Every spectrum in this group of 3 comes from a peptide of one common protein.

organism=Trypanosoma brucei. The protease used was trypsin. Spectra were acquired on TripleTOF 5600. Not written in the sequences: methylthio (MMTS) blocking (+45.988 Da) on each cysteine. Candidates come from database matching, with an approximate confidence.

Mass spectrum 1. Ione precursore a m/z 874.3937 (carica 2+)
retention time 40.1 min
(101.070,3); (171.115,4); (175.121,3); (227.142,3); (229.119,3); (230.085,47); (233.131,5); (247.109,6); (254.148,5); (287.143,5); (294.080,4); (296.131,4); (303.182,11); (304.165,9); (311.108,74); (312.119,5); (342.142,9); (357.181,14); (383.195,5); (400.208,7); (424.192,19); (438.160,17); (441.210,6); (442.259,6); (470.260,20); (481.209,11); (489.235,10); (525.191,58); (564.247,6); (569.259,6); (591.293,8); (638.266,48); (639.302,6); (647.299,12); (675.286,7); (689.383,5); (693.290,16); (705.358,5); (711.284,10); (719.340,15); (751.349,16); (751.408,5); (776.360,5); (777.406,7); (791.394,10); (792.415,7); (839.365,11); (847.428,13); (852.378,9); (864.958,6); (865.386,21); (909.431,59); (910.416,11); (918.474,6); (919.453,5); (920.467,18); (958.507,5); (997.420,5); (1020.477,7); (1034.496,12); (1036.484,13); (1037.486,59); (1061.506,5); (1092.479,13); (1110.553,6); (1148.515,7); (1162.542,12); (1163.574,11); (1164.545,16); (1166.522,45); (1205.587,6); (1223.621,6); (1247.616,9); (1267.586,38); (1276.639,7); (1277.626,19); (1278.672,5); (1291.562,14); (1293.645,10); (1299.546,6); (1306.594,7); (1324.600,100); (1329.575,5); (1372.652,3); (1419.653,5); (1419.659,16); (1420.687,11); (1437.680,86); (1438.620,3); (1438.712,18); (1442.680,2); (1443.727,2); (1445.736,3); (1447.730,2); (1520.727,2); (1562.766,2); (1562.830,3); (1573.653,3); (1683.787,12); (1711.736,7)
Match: YM(ox)IGTEQGTILSCNR
Conf.: confident
Ions assigned:
101.070: Imm-Q
171.115: IG internal
175.121: y1
247.109: b2-CH4SO
311.108: b2
424.192: b3
438.160: y3
481.209: b4
525.191: y4
564.247: b5-H2O
638.266: y5
647.299: b6-CH4SO
693.290: b6-H2O
711.284: b6
719.340: y13²⁺
751.349: y6
839.365: b7
852.378: y7
865.386: precursor-H2O²⁺
909.431: y8
997.420: b9
1020.477: y9-NH3
1037.486: y9
1092.479: b10-H2O
1110.553: b10
1148.515: y10-H2O
1166.522: y10
1205.587: b11-H2O
1223.621: b11
1267.586: y11
1293.645: b12-NH3
1306.594: y12-H2O
1324.600: y12
1419.659: y13-H2O
1420.687: y13-NH3
1437.680: y13
1520.727: y14-CH4SO
1573.653: b14

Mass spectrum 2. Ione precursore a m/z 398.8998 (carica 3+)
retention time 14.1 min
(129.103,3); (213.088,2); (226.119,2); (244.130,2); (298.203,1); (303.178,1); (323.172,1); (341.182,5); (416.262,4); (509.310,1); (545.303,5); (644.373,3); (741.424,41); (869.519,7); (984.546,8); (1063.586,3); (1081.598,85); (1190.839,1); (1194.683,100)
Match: IPDKPVELQR
Conf.: confident
Ions assigned:
213.088: PD internal
244.130: DK internal
303.178: y2
341.182: PDK internal
416.262: y3
545.303: y4
644.373: y5
741.424: y6
869.519: y7
984.546: y8
1063.586: y9-H2O
1081.598: y9
1194.683: precursor

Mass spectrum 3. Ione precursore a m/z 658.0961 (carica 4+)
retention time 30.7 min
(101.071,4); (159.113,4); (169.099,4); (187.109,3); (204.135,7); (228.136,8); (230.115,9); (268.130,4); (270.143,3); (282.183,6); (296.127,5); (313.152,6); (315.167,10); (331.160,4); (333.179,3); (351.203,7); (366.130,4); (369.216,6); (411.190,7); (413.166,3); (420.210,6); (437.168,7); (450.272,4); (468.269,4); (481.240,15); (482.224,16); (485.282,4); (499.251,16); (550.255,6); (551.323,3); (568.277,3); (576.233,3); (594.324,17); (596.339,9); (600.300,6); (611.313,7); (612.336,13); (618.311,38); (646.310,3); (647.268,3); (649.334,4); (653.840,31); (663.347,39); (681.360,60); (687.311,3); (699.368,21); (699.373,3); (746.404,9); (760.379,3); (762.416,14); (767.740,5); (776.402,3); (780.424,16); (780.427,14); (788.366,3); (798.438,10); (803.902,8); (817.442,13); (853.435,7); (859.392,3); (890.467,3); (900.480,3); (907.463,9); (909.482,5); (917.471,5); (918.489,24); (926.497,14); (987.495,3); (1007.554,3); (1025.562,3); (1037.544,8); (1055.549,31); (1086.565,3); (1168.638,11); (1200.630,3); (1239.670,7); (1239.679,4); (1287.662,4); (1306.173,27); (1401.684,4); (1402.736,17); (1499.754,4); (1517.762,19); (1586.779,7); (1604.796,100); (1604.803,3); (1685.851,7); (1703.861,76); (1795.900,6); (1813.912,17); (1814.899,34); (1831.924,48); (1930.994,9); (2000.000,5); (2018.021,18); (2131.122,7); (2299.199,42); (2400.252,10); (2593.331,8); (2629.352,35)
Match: QTTPALSVQVSDYALHTAKPTSEGK
Conf.: confident
Ions assigned:
101.071: a1
169.099: PA internal
187.109: y2-NH3
204.135: y2
228.136: VQ internal
230.115: b2
270.143: TPA internal
282.183: PAL internal
313.152: b3-H2O
315.167: y3-H2O
331.160: b3
333.179: y3
366.130: SDY internal
369.216: PALS internal
411.190: b4-NH3
420.210: y4
437.168: SDYA internal
481.240: b5-H2O
482.224: b5-NH3
499.251: b5
594.324: b6-H2O
596.339: PALSVQ internal
600.300: y6-H2O
611.313: y17³⁺
612.336: b6
618.311: y6
653.840: precursor-NH3⁴⁺
681.360: b7-H2O
699.368: b7
746.404: y7
780.424: b8-H2O
798.438: b8
817.442: y8
900.480: y9-H2O
907.463: y17-H2O²⁺
918.489: y9
926.497: b9
1007.554: b10-H2O
1025.562: b10
1037.544: y10-H2O
1055.549: y10
1168.638: y11
1200.630: y23²⁺
1239.670: y12
1402.736: y13
1499.754: y14-H2O
1517.762: y14
1586.779: y15-H2O
1604.796: y15
1685.851: y16-H2O
1703.861: y16
1795.900: b17-NH3
1813.912: y17-H2O
1814.899: y17-NH3
1831.924: y17
1930.994: y18
2000.000: y19-H2O
2018.021: y19
2131.122: y20
2299.199: y22
2400.252: y23
2629.352: precursor

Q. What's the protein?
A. Dynein, putative (Tb11.01.5910, Q382A7).

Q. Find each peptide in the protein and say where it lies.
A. IPDKPVELQR (297-306), YMIGTEQGTILSCNR (344-358), QTTPALSVQVSDYALHTAKPTSEGK (453-477).

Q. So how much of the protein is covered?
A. Residues covered: 50; residues in the protein: 602; coverage: 8%.